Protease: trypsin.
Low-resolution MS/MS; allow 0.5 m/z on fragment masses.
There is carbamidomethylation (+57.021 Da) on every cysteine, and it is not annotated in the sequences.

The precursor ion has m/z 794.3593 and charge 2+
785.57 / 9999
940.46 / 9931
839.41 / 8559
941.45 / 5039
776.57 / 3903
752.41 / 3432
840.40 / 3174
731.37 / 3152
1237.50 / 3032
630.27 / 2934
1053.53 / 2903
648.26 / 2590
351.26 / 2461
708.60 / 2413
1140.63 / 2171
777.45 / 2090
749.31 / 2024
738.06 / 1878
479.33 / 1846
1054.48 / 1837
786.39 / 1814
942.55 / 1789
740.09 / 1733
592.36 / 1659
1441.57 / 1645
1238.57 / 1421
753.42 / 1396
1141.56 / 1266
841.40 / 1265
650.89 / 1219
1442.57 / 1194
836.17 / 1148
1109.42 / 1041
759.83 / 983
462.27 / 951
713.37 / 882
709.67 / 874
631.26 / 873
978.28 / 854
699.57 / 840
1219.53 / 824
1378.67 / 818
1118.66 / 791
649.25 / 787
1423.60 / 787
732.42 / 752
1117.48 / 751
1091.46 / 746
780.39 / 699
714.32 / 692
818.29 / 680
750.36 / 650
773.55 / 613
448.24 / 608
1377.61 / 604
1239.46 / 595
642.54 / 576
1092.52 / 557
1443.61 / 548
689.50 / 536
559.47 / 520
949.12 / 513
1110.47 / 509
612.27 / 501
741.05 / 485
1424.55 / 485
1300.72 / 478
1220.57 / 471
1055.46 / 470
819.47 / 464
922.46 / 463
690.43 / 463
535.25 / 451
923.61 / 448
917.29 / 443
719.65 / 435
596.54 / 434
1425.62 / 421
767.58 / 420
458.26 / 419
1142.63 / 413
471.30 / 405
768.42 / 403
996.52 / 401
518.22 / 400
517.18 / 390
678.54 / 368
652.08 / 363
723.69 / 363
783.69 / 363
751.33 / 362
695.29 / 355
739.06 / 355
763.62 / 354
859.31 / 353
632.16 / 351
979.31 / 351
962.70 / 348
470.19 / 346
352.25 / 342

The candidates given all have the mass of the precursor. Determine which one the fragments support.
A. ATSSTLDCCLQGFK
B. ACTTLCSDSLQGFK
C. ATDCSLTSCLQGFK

The answer is ATDCSLTSCLQGFK, option C.

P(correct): 99%
Ions assigned:
785.57 → p-H2O 2+
940.46 → y8
839.41 → y7
941.45 → y8 isotope
752.41 → y6
840.40 → y7 isotope
731.37 → b7-H2O
1237.50 → b11
630.27 → b6-H2O
1053.53 → y9
648.26 → b6
351.26 → y3
708.60 → y12 2+
1140.63 → y10
749.31 → b7
479.33 → y4
1054.48 → y9 isotope
592.36 → y5
1441.57 → b13
1238.57 → b11 isotope
753.42 → y6 isotope
1141.56 → y10 isotope
650.89 → y11 2+
1442.57 → b13 isotope
1109.42 → b10
462.27 → y4-NH3
631.26 → b6-H2O isotope
978.28 → b9-H2O
1219.53 → b11-H2O
649.25 → b6 isotope
1423.60 → b13-H2O
732.42 → b7-H2O isotope
1091.46 → b10-H2O
818.29 → b8-H2O
750.36 → b7 isotope
448.24 → b4
1092.52 → b10-H2O isotope
1110.47 → b10 isotope
1300.72 → y11
819.47 → b8-H2O isotope
922.46 → y8-H2O
535.25 → b5
996.52 → b9
517.18 → b5-H2O
979.31 → b9-H2O isotope
352.25 → y3 isotope